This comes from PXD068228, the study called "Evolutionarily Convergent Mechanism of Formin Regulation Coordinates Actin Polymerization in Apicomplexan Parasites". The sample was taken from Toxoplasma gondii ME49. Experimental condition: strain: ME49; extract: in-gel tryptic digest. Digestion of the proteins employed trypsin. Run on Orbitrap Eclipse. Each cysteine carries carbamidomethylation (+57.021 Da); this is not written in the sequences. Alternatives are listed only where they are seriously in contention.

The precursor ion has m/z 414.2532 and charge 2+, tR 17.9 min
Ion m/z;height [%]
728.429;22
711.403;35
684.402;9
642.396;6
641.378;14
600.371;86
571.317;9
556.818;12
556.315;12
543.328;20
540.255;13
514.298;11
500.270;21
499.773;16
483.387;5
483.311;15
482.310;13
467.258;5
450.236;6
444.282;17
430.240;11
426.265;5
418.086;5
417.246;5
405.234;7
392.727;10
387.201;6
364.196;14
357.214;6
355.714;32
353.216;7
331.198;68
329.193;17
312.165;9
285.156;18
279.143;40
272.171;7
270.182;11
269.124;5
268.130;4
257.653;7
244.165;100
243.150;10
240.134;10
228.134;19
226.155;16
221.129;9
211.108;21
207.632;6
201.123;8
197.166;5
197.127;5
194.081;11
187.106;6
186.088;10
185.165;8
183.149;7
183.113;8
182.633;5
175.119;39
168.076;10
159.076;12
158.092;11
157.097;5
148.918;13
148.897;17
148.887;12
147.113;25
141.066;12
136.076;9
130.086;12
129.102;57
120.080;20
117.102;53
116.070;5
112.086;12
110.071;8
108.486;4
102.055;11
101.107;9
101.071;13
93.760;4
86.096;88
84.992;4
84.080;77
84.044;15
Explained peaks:
147.11	y(1)
244.17	y(2)
331.20	y(3)
444.28	y(4)
600.37	y(6)
728.43	y(7)
228.13	b(2)
285.16	b(3)
129.10	y(1)-H2O
130.09	y(1)-NH3
226.16	y(2)-H2O
711.40	y(7)-NH3
355.71	y(7)-H2O++
211.11	b(2)-NH3
268.13	b(3)-NH3
270.18	internal-GVI
357.21	internal-GVIS
84.04	imm Q-NH3
84.08	imm K-NH3
86.10	imm L/I
101.07	imm Q
101.11	imm K
Interpretation: VQGVISPK
How sure: very strong, 99%
Lower-ranked matches: none
Mods: none
Elemental formula: C37H66N10O11
Intensity explained: 51%
Neutral mass: 826.492 Da
Order not shown by the fragments: none